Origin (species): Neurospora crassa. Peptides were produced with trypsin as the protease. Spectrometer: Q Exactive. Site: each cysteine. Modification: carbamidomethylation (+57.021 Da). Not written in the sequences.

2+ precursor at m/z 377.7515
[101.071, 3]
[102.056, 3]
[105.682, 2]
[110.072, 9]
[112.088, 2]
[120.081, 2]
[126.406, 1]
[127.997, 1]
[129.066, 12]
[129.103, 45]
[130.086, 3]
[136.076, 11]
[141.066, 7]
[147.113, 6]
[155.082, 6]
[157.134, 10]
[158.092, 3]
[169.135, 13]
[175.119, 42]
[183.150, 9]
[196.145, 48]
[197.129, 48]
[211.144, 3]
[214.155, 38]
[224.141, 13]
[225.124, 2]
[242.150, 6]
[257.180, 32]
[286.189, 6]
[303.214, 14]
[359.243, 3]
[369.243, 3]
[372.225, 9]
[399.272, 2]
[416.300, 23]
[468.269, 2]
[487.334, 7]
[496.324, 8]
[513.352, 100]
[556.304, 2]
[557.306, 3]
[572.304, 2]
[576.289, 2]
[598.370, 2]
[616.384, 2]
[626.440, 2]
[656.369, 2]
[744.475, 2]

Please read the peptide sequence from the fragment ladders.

The 2+ precursor at m/z 377.7515 corresponds to a neutral mass of 753.488 Da.

y ladder from the C-terminus, baseline water + proton = 19.018:
y1 147.113: +128.095 = K
y2 303.214: +156.101 = R
y3 416.300: +113.086 = L/I
y4 513.352: +97.052 = P
y5 626.440: +113.088 = L/I
Spacing between the final y ion and MH+: 128.06 = a gap that may be Q, or A + G (this step gives no order)

Start at 1.007 (a proton) and follow the b series from the N-terminus:
b ion 129.066: +128.059 = a gap that may be Q, or A + G (this step gives no order)
b ion 242.150: +113.084 = L/I

These singly charged ions give only part of the sequence: {128.059}LPLRK. Each L may be isoleucine.

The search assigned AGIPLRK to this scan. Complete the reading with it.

- AG: calculated 128.059, observed 128.059
Its calculated mass is 753.486 Da, and the precursor gives 753.488.

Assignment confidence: very high, 99%
Labelled peaks: 147.113 = y1, 303.214 = y2, 416.300 = y3, 513.352 = y4, 257.180 = y4^2, 626.440 = y5, 129.066 = b2, 242.150 = b3, 129.103 = y1-18, 130.086 = y1-17, 286.189 = y2-17, 399.272 = y3-17, 496.324 = y4-17, 224.141 = b3-18, 101.071 = a2, 214.155 = a3, 183.150 = int IP-28, 211.144 = int IP, 112.088 = R-17 immonium